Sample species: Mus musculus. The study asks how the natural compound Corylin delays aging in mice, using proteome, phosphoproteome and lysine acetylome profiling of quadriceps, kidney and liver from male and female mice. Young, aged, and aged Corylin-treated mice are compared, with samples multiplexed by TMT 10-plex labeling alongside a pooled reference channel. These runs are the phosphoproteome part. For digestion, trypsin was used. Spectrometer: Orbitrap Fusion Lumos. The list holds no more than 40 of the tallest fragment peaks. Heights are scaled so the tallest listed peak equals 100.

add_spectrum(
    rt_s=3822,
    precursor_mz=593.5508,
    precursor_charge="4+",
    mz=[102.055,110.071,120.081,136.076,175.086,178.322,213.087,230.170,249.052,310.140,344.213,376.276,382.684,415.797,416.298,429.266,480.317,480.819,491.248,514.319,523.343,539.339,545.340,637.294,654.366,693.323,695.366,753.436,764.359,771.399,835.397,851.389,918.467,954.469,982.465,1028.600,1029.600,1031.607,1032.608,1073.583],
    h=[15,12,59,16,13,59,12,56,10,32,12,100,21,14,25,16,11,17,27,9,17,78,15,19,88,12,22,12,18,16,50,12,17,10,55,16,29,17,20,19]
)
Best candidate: (tmt)-NM(ox)W(ox)AAFPPDVGGNVDYK(tmt)
Estimated confidence: 0.90
Mods: a TMT 6/10/11-plex tag on the N-terminus, oxidation on M2, oxidation on W3 and a TMT 6/10/11-plex tag on K17
Chemical formula: C102[13C]8H161N23[15N]2O31S
Calculated mass: 2370.1720 Da
Mass error: +0.9 ppm
Backbone bonds with an ion: 10 of 16
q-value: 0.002
Order not fixed by the main ion series: P7-N13
Fragment annotation: 120.08 (imm F) | 136.08 (imm Y) | 213.09 (internal-PD) | 230.17 (intact tag) | 310.14 (internal-PPD) | 344.21 (b1+) | 376.28 (y1+) | 491.25 (b2+) | 539.34 (y2+) | 654.37 (y3+) | 693.32 (b3+) | 695.37 (y11++) | 753.44 (y4+) | 764.36 (b4+) | 771.40 (b5-CH4SO+) | 835.40 (b5+) | 918.47 (b6-CH4SO+) | 954.47 (a6+) | 982.47 (b6+)